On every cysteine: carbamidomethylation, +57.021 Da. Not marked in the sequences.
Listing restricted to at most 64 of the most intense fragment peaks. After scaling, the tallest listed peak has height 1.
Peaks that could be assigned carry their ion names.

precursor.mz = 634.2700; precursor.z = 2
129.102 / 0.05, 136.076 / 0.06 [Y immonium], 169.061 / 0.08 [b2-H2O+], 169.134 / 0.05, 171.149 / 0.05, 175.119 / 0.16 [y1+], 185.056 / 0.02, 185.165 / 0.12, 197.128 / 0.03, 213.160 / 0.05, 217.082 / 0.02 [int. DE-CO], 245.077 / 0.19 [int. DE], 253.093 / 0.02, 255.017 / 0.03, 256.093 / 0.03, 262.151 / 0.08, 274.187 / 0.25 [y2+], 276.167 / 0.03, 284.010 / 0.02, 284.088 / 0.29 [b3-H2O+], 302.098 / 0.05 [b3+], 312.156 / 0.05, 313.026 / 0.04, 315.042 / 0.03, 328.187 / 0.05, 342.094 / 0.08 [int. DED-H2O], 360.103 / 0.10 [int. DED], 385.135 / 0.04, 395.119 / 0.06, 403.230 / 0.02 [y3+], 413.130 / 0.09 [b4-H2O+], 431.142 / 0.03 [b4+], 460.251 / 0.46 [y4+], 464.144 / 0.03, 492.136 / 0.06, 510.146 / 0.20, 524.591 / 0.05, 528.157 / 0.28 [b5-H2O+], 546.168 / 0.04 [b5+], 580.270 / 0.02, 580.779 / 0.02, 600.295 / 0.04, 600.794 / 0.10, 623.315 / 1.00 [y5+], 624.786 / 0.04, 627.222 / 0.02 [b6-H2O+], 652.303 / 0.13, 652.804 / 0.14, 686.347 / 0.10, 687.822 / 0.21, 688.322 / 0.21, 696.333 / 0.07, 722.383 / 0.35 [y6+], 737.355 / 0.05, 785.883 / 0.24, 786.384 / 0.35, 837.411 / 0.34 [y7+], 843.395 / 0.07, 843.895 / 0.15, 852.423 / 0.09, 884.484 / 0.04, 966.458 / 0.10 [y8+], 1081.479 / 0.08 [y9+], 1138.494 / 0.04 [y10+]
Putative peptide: EGDEDVYGEVR (prob. 90%)
Modifications: none | Theoretical neutral mass: 1266.5364 Da | Precursor mass error: -8.7 ppm | Intensity explained: 56% | Source protein: U5 small nuclear ribonucleoprotein 200 kDa helicase (SNRNP200, O75643) | Location: 211-221 | Residues the ladder does not order: none

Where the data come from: The sample was taken from Homo sapiens. Fragmentation type: HCD.